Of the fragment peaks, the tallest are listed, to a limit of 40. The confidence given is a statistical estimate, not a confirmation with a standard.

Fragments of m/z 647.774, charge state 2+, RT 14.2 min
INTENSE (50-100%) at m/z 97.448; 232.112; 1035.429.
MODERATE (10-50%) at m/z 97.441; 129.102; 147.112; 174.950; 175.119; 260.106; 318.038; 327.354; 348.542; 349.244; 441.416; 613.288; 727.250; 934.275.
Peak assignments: 147.112 y1; 1035.429 y9; 260.106 b2; 129.102 y1-H2O; 232.112 a2
Call: C[Carbamidomethyl]VPNHC[Carbamidomethyl]EHGGK
Certainty: 0.60

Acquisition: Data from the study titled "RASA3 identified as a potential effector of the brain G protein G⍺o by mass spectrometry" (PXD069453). Derived from Mus musculus. Sample conditions: material: whole brain lysate immunoprecipitate; treatment: anti-Gαo IP, GTPγS; dose: 100 µM nucleotide; extract: gel plug in-gel tryptic digest. Proteins were digested with trypsin. The spectra come from Q Exactive Plus, and fragmentation was by HCD.